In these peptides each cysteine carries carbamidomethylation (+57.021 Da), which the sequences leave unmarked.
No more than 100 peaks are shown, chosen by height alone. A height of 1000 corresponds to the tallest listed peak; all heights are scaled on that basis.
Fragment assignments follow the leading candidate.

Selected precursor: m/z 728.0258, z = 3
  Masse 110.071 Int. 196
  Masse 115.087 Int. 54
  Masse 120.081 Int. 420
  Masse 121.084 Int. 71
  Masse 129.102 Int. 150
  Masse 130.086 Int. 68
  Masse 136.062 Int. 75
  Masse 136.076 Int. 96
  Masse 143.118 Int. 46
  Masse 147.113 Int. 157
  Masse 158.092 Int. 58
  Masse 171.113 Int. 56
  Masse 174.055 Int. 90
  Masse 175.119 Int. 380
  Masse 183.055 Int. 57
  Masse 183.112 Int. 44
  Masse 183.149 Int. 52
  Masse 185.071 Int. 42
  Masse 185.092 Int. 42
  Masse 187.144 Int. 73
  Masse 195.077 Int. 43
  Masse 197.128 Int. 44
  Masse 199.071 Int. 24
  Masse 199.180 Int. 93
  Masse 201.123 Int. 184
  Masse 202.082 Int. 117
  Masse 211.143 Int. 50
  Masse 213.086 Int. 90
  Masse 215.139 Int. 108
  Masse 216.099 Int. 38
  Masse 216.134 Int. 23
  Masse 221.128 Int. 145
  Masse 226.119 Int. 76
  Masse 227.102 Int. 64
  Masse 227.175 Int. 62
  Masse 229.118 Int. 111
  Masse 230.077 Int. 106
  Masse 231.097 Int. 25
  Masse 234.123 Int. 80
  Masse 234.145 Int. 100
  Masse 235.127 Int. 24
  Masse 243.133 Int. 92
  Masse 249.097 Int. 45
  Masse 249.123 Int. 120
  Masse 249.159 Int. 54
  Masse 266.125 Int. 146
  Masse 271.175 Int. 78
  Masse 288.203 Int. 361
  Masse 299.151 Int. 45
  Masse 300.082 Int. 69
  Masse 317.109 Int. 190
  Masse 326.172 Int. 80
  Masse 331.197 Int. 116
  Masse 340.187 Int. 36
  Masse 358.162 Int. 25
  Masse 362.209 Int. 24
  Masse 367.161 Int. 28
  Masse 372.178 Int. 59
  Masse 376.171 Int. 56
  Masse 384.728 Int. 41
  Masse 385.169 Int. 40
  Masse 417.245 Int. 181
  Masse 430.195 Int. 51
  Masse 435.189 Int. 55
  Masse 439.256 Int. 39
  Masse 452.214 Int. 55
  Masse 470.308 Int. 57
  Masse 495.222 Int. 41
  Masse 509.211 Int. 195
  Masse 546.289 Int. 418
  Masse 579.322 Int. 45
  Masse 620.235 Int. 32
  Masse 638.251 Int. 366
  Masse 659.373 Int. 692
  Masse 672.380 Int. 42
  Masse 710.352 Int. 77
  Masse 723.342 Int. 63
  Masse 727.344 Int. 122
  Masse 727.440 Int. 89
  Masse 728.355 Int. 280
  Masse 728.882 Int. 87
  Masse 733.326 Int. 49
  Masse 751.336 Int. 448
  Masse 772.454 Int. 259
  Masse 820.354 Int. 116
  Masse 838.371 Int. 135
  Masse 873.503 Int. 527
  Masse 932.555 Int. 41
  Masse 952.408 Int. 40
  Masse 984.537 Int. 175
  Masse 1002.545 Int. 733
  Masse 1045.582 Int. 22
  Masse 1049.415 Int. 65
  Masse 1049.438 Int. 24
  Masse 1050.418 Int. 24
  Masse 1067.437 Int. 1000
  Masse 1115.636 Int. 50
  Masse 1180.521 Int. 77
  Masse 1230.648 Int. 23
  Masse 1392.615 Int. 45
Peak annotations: 110.071 imm. H, 158.092 y1-NH3, 175.119 y1, 183.112 LS-H2O internal, 187.144 TL-CO internal, 197.128 TL-H2O internal, 199.180 LL-CO internal, 201.123 LS internal, 202.082 SN internal, 213.086 ET-H2O internal, 215.139 TL internal, 227.175 LL internal, 229.118 DI internal, 230.077 ND internal, 231.097 ET internal, 243.133 EL internal, 249.097 b2-NH3, 266.125 b2, 271.175 y2-NH3, 288.203 y2, 317.109 SND internal, 358.162 DEL internal, 372.178 LEE internal, 376.171 b6 2+, 417.245 y3, 430.195 LSND internal, 509.211 b4, 546.289 y4, 638.251 b5, 659.373 y5, 723.342 a6, 733.326 b6-H2O, 751.336 b6, 772.454 y6, 820.354 b7-H2O, 838.371 b7, 873.503 y7, 952.408 b8, 984.537 y8-H2O, 1002.545 y8, 1067.437 b9, 1115.636 y9, 1180.521 b10, 1230.648 y10
Matches: {"HQQDELSNDIETLLEEIR": "99%"}
Mods: none
Precursor mass error: +0.3 ppm
Protein: Muscle-specific protein 300 kDa isoform X8 (LOC118265080, A0A9R0E9Z3)
Stretches of unproven order: H1-Q2, Q3-D4

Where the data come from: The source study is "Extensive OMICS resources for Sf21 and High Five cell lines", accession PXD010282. Species listed for the study: Spodoptera frugiperda and Trichoplusia ni. enzyme=trypsin. These are deconvoluted peaks, so an ion of higher charge, the precursor included, can appear at its 1+ m/z.